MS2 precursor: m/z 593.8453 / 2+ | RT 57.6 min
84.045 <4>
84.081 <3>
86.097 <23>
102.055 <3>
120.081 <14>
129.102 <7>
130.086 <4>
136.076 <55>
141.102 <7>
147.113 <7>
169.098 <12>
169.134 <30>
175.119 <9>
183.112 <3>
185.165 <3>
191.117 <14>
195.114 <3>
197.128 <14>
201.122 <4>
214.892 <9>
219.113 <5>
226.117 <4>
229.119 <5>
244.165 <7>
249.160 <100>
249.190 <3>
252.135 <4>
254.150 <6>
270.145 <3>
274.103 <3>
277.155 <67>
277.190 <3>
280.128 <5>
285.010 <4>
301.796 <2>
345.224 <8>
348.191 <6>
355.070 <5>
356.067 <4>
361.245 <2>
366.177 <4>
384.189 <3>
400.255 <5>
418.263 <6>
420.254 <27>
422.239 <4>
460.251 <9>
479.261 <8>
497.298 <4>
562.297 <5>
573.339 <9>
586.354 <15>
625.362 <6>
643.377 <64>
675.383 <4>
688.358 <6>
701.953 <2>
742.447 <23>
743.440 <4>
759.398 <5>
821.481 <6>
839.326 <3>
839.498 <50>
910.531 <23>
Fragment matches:
147.113 y1 +K
361.245 y3 +TL
418.263 y4 +G
586.354 y6 +PA
643.377 y7 +G
742.447 y8 +V
839.498 y9 +P
420.254 y9²⁺
910.531 y10 +A
277.155 b2 +YL
348.191 b3 +A
129.102 y1-H2O
130.086 y1-NH3
400.255 y4-H2O
625.362 y7-H2O
821.481 y9-H2O
249.160 a2
141.102 AP-CO internal
169.098 AP internal
169.134 PV-CO internal
197.128 PV internal
226.117 GPA internal
254.150 PVG internal
422.239 PVGPA internal
479.261 PVGPAG internal
84.081 immonium K-NH3
86.097 immonium L/I
136.076 immonium Y
ID: YLAPVGPAGTLK
Conf.: almost certain, 99%
Alternatives: none found
Source protein: Fascin-2 (Fscn2, Q32M02)
Position in protein: 228-239
Organism: Mus musculus
Stretches of unproven order: Y1-L2, P7-A8, T10-L11

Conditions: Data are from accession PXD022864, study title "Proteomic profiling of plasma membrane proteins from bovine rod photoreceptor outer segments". Species listed for the study: Bos taurus and Mus musculus. The peptides result from digestion with trypsin. The spectra come from Q Exactive HF, and fragmentation was by HCD.